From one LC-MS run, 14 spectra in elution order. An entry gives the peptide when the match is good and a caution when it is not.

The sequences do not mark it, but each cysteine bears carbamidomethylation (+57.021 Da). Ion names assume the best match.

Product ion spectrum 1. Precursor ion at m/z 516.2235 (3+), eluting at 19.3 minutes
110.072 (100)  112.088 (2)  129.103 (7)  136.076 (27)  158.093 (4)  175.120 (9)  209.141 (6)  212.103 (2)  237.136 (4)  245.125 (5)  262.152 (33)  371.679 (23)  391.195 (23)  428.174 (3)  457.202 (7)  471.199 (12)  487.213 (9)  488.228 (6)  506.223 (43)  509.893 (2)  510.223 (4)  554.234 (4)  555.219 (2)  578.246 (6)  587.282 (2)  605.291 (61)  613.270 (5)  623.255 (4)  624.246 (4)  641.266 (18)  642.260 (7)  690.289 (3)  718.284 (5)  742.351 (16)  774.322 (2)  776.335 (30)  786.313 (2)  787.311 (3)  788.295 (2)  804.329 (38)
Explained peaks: 175.120 -> y1 +R, 262.152 -> y2 +S, 391.195 -> y3 +E, 506.223 -> y4 +D, 605.291 -> y5 +V, 742.351 -> y6 +H, 371.679 -> y6²⁺, 555.219 -> b5, 158.093 -> y1-NH3, 245.125 -> y2-NH3, 587.282 -> y5-H2O, 624.246 -> b6-H2O, 787.311 -> b7-H2O, 788.295 -> b7-NH3, 510.223 -> parent-H2O³⁺, 209.141 -> int HV-CO, 237.136 -> int HV, 110.072 -> immonium H, 112.088 -> immonium R-NH3, 136.076 -> immonium Y
Sequences that fit:
* N(-nh3)RDEGSYHVDESR (confidence 65%)
* something unlisted (confidence 35%)

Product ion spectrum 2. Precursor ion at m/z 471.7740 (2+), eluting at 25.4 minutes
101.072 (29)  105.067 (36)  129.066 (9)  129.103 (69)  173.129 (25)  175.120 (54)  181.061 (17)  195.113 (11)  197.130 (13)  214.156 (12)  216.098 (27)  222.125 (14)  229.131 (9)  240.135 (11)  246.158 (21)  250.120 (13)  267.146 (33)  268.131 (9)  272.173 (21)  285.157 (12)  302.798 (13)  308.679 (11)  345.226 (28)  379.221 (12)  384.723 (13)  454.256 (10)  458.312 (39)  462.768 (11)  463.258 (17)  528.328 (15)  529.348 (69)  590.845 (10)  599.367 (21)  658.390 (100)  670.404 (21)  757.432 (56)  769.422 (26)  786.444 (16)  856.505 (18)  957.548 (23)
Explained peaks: 175.120 -> y1 +R, 246.158 -> y2 +A, 345.226 -> y3 +V, 458.312 -> y4 +L, 529.348 -> y5 +A, 658.390 -> y6 +E, 786.444 -> y7 +Q, 285.157 -> b2 +(fo)-KQ, 384.723 -> b7²⁺, 229.131 -> y2-NH3, 769.422 -> y7-NH3, 267.146 -> b2-H2O, 268.131 -> b2-NH3, 129.103 -> a1, 462.768 -> parent-H2O²⁺, 463.258 -> parent-NH3²⁺, 101.072 -> immonium Q
Sequences that fit:
* (fo)-KQEALVAR (confidence 75%)
* K(fo)QEALVAR (confidence 15%)

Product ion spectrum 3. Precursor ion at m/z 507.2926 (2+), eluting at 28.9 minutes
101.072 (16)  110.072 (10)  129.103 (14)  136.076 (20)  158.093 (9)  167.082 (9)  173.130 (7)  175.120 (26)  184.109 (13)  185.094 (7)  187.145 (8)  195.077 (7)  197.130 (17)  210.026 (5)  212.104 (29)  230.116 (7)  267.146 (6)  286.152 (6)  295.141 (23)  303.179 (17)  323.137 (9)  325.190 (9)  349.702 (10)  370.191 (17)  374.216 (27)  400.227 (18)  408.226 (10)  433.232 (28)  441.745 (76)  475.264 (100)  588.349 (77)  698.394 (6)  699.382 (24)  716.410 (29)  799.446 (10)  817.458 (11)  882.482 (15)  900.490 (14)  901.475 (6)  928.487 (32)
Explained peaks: 175.120 -> y1 +R, 303.179 -> y3 +GA, 374.216 -> y4 +A, 475.264 -> y5 +T, 588.349 -> y6 +I, 716.410 -> y7 +Q, 817.458 -> y8 +T, 900.490 -> y9 +T(-h2o), 197.130 -> b2 +IT(-h2o), 158.093 -> y1-NH3, 286.152 -> y3-NH3, 698.394 -> y7-H2O, 699.382 -> y7-NH3, 349.702 -> y7-H2O²⁺, 799.446 -> y8-H2O, 400.227 -> y8-H2O²⁺, 882.482 -> y9-H2O, 441.745 -> y9-H2O²⁺, 408.226 -> b4-H2O, 167.082 -> int T(-h2o)T-H2O, 185.094 -> int T(-h2o)T, 212.104 -> int TQ-H2O, 230.116 -> int TQ, 101.072 -> immonium Q
Sequences that fit:
* IT(-h2o)TQITAGAR (confidence 75%)
* ITT(-h2o)QITAGAR (confidence 10%)

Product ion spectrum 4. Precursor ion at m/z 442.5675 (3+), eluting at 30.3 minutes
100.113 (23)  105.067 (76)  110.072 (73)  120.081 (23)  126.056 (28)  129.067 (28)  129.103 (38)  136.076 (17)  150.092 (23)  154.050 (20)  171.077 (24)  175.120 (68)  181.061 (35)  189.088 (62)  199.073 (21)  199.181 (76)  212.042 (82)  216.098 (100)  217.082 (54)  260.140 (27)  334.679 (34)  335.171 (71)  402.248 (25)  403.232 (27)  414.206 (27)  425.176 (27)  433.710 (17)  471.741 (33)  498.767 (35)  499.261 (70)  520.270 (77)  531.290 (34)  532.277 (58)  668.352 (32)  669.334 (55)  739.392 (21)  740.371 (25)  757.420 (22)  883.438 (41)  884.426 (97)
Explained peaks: 175.120 -> y1 +R, 403.232 -> y3 +VQ(deam), 532.277 -> y4 +E, 669.334 -> y5 +H, 335.171 -> y5²⁺, 740.371 -> y6 +A, 414.206 -> y7²⁺ +S, 884.426 -> y8 +G, 499.261 -> y9²⁺ +L, 216.098 -> b2 +SQ, 433.710 -> y8-H2O²⁺, 199.073 -> b2-NH3, 425.176 -> int SAHE, 110.072 -> immonium H
Sequences that fit:
* SQLLGSAHEVQ(deam)R (confidence 95%)
Order taken from the database: S1-Q2, V10-Q11

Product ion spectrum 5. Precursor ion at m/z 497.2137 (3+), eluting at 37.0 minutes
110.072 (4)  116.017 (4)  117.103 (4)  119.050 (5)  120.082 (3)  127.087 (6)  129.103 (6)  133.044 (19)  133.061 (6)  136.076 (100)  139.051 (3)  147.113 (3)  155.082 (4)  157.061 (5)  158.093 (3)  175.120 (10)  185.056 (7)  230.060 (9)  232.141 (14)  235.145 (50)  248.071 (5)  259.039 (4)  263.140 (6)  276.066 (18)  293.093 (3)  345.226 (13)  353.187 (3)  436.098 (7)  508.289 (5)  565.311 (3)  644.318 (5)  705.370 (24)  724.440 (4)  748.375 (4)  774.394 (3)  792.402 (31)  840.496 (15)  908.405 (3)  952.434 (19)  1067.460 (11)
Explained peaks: 175.120 -> y1 +R, 232.141 -> y2 +G, 345.226 -> y3 +L, 508.289 -> y4 +Y, 565.311 -> y5 +G, 705.370 -> y7 +GT(-h2o), 353.187 -> y7²⁺, 792.402 -> y8 +S, 952.434 -> y9 +C, 1067.460 -> y10 +D, 263.140 -> b2 +YV, 158.093 -> y1-NH3, 774.394 -> y8-H2O, 235.145 -> a2, 230.060 -> int CS-H2O, 248.071 -> int CS, 276.066 -> int CD, 436.098 -> int CDC, 133.044 -> immonium C(cam), 136.076 -> immonium Y
Sequences that fit:
* YVCDCSGT(-h2o)GYLGR (confidence 85%)
* something unlisted (confidence 15%)
Order taken from the database: Y1-V2, G7-T8

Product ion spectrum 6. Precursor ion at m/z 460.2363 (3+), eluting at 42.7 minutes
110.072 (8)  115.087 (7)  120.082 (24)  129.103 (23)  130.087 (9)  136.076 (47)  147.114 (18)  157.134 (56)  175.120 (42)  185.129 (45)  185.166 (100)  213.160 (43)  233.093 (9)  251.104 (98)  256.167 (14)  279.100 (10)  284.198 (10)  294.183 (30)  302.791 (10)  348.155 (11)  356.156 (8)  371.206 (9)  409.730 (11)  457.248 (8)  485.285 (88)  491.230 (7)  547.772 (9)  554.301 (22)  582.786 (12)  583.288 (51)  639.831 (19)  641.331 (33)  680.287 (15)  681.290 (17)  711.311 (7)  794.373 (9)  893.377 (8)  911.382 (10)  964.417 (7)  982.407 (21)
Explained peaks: 175.120 -> y1 +R, 485.285 -> y4 +PNV, 356.156 -> y6²⁺ +SD(al), 911.382 -> y8 +AE, 213.160 -> b2 +VL, 284.198 -> b3 +A, 371.206 -> y3-NH3, 893.377 -> y8-H2O, 964.417 -> y9-H2O, 185.166 -> a2, 256.167 -> int ALA
Sequences that fit:
* VLALAAESDPNVR, carrying an aluminium ion in place of three protons (+23.958 Da) at an undetermined site (confidence 90%)

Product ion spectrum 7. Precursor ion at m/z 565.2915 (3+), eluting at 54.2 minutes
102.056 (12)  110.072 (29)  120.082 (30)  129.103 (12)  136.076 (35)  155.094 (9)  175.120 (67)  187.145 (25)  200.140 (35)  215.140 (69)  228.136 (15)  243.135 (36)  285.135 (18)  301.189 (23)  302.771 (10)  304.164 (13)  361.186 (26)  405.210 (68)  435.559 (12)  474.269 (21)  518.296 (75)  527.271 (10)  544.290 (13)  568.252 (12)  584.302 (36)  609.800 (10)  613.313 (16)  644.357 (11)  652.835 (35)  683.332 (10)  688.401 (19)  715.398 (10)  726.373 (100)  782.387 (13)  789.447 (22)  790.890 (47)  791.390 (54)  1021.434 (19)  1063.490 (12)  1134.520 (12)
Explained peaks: 175.120 -> y1 +R, 304.164 -> y2 +E, 405.210 -> y3 +T, 518.296 -> y4 +I, 688.401 -> y6 +GI, 789.447 -> y7 +T, 584.302 -> y10²⁺ +NIE(na), 652.835 -> y11²⁺ +H, 435.559 -> y11³⁺, 726.373 -> y12²⁺ +F, 790.890 -> y13²⁺ +E, 243.135 -> b2 +LE, 527.271 -> b4 +FH, 1063.490 -> b9, 782.387 -> y13-NH3²⁺, 215.140 -> a2, 200.140 -> int NI-CO, 228.136 -> int NI, 285.135 -> int FH, 102.056 -> immonium E, 110.072 -> immonium H, 120.082 -> immonium F, 791.390 -> y13²⁺ M+1
Sequences that fit:
* LEFHNIETGIITER + a sodium ion in place of a proton (+21.982 Da) (site open) (confidence 90%)

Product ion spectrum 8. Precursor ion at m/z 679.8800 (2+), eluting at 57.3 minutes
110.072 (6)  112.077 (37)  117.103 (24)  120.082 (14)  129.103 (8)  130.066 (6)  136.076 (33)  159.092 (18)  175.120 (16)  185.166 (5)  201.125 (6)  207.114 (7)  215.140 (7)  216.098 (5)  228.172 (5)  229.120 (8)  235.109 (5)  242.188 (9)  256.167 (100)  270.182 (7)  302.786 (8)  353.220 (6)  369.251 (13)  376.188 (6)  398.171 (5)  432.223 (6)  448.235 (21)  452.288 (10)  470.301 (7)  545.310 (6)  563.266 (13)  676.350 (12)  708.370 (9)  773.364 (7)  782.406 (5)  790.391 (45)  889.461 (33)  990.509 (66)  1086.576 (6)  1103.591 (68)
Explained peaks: 175.120 -> y1 +R, 448.235 -> y3 +CI, 563.266 -> y4 +D, 676.350 -> y5 +L, 790.391 -> y6 +N, 889.461 -> y7 +V, 990.509 -> y8 +T, 1103.591 -> y9 +L, 256.167 -> b2 +(fo)-VK, 369.251 -> b3 +L, 470.301 -> b4 +T, 773.364 -> y6-NH3, 1086.576 -> y9-NH3, 452.288 -> b4-H2O, 228.172 -> a2, 201.125 -> int TV, 215.140 -> int LT, 229.120 -> int LD, 242.188 -> int KL
Sequences that fit:
* (fo)-VKLTVNLDCIR (confidence 55%)
* VK(fo)LTVNLDCIR (confidence 30%)

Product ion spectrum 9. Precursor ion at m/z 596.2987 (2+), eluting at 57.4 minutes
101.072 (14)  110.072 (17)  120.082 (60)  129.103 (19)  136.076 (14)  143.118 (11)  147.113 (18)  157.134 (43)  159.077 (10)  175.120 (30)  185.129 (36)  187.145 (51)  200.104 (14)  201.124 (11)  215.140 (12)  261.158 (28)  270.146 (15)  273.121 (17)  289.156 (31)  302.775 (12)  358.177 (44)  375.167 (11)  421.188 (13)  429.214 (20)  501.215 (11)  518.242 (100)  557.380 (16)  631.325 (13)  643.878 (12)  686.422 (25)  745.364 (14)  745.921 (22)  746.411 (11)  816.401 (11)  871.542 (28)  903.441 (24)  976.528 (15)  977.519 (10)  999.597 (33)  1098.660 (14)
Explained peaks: 147.113 -> y1 +K, 261.158 -> y2 +N, 421.188 -> y3 +C, 518.242 -> y4 +P, 631.325 -> y5 +L, 745.364 -> y6 +N, 816.401 -> y7 +A, 903.441 -> y8 +S, 289.156 -> b2 +(fo)-FI, 129.103 -> y1-H2O, 501.215 -> y4-NH3, 358.177 -> b3-H2O, 429.214 -> b4-H2O, 159.077 -> int SA, 201.124 -> int IS, 273.121 -> int SAN, 120.082 -> immonium F
Sequences that fit:
* (fo)-FISANLPCNK (confidence 85%)
* something unlisted (confidence 15%)
Order taken from the database: F1-I2

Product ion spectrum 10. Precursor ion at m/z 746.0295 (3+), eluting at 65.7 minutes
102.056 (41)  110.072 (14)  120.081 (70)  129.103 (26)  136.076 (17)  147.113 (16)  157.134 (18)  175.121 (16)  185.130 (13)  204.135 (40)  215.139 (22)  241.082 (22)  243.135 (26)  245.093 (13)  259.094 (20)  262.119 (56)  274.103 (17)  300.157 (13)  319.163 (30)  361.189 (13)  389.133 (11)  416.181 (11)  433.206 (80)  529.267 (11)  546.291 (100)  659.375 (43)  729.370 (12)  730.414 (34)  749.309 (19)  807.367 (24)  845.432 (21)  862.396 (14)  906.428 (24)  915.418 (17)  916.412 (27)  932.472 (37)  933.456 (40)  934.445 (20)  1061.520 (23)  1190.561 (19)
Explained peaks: 147.113 -> y1 +K, 204.135 -> y2 +G, 319.163 -> y3 +D, 433.206 -> y4 +N, 546.291 -> y5 +I, 659.375 -> y6 +I, 730.414 -> y7 +A, 845.432 -> y8 +N(deam), 932.472 -> y9 +S, 1061.520 -> y10 +E, 1190.561 -> y11 +E, 262.119 -> b2 +FN, 361.189 -> b3 +V, 749.309 -> b7, 862.396 -> b8 +I, 129.103 -> y1-H2O, 416.181 -> y4-NH3, 529.267 -> y5-NH3, 245.093 -> b2-NH3, 915.418 -> b9-H2O, 916.412 -> b9-NH3, 157.134 -> int IA-CO, 185.130 -> int IA, 215.139 -> int IE-CO, 241.082 -> int EE-H2O, 243.135 -> int IE, 259.094 -> int EE, 274.103 -> int GTD, 300.157 -> int DIA, 389.133 -> int GTDD, 102.056 -> immonium E, 120.081 -> immonium F
Sequences that fit:
* FNVGTDDIAIEESN(deam)AIINDGK (confidence 99%)
Order taken from the database: F1-N2, G4-D7, A9-I10

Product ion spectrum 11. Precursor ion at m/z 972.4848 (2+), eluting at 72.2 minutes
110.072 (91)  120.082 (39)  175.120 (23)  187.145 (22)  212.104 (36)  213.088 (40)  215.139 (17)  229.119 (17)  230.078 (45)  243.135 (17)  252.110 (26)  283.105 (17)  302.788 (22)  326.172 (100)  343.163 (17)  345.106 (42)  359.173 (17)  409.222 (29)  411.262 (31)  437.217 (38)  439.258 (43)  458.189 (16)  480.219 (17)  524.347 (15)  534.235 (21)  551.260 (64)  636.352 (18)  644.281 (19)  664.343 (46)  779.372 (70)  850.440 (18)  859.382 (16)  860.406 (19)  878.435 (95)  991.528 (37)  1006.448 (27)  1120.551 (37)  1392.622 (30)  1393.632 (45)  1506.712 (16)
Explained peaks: 175.120 -> y1 +R, 859.382 -> y7, 1006.448 -> y8 +F, 1392.622 -> y12, 326.172 -> b3 +LPD, 439.258 -> b4 +L, 551.260 -> y9-H2O²⁺, 411.262 -> a4, 283.105 -> int N(-nh3)GQ, 120.082 -> immonium F, 1393.632 -> y12 M+1
Sequences that fit:
* LPDLISDALFCN(-nh3)GQIER (confidence 25%)
* LPDLISDALFCNGQ(-nh3)IER (confidence 15%)
* something unlisted (confidence 60%)

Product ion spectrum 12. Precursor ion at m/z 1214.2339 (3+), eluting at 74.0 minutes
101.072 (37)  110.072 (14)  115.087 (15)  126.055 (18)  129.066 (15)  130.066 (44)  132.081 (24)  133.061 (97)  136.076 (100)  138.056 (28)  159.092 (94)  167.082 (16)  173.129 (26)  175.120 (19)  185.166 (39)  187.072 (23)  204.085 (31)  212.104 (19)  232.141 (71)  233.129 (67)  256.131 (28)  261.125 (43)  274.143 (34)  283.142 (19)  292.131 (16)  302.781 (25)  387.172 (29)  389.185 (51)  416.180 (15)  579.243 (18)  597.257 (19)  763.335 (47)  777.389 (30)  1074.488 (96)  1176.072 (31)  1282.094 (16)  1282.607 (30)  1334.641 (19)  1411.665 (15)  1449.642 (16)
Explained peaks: 175.120 -> y1 +R, 232.141 -> y2 +G, 763.335 -> y7, 1074.488 -> y10 +PVD, 1334.641 -> y12 +FL, 1176.072 -> y20²⁺, 274.143 -> b3 +TAT, 256.131 -> b3-H2O, 387.172 -> b4-H2O, 159.092 -> immonium W
Sequences that fit:
* TATMLCAASGNPDPEITWFKDFLPVDTSNNN(deam)GR (confidence 85%)
* something unlisted (confidence 15%)
Order taken from the database: T1-T3, M4-D13, P14-D21, F22-L23, P24-D26, T27-N31

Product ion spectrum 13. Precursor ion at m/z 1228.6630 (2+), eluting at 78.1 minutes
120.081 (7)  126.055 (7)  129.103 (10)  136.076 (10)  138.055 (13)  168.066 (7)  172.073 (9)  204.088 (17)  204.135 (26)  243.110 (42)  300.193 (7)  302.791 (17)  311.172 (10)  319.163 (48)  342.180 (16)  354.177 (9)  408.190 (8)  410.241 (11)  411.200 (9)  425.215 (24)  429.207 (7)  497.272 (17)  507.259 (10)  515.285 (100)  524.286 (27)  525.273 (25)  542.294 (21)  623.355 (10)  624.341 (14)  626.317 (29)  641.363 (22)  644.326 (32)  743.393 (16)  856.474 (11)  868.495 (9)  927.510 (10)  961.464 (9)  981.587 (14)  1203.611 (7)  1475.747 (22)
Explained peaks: 204.135 -> y2 +GK, 319.163 -> y3 +N(deam), 515.285 -> y5 +PV, 644.326 -> y6 +E, 743.393 -> y7 +V, 856.474 -> y8 +L, 927.510 -> y9 +A, 1203.611 -> y11 +FE, 1475.747 -> y15, 172.073 -> b2 +NG, 243.110 -> b3 +A, 342.180 -> b4 +V, 429.207 -> b5 +S, 542.294 -> b6 +L, 641.363 -> b7 +V, 868.495 -> b9 +IN, 981.587 -> b10 +L, 129.103 -> y1-H2O, 626.317 -> y6-H2O, 411.200 -> b5-H2O, 524.286 -> b6-H2O, 525.273 -> b6-NH3, 623.355 -> b7-H2O, 624.341 -> b7-NH3, 300.193 -> int VSL, 120.081 -> immonium F
Sequences that fit:
* NGAVSLVINLGSGAFEALVEPVN(deam)GK (confidence 98%)
Order taken from the database: N1-G2, I8-N9, G11-A14, F15-E16, P21-V22, G24-K25

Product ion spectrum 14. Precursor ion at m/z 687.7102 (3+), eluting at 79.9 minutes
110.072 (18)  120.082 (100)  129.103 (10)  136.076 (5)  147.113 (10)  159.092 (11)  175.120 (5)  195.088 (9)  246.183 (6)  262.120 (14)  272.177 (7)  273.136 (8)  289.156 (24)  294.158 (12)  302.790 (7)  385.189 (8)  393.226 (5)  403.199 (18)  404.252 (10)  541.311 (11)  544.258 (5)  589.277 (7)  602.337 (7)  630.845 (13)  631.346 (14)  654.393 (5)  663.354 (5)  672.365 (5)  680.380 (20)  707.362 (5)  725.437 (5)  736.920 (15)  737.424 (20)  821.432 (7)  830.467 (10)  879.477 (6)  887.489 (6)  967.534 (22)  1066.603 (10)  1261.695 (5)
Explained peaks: 147.113 -> y1 +K, 246.183 -> y2 +V, 404.252 -> y4 +SA, 541.311 -> y5 +H, 654.393 -> y6 +L, 725.437 -> y7 +A, 967.534 -> y9 +NQ, 1066.603 -> y10 +V, 602.337 -> y11²⁺ +H, 630.845 -> y12²⁺ +G, 680.380 -> y13²⁺ +V, 736.920 -> y14²⁺ +I, 289.156 -> b2 +(fo)-LF, 403.199 -> b3 +N, 589.277 -> b4 +W, 129.103 -> y1-H2O, 385.189 -> b3-H2O, 195.088 -> int GH, 262.120 -> int FN, 294.158 -> int VGH, 393.226 -> int VGHV, 110.072 -> immonium H, 120.082 -> immonium F, 159.092 -> immonium W, 631.346 -> y12²⁺ M+1, 737.424 -> y14²⁺ M+1
Sequences that fit:
* (fo)-LFNWIVGHVNQALHSAVK (confidence 85%)
* something unlisted (confidence 15%)
Taxon: Rattus norvegicus
Order taken from the database: L1-F2, N10-Q11, S15-A16

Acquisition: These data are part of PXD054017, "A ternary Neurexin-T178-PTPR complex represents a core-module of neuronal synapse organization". The study's record names Mus musculus and Rattus norvegicus. Digestion protease: trypsin. Precursors were fragmented using HCD.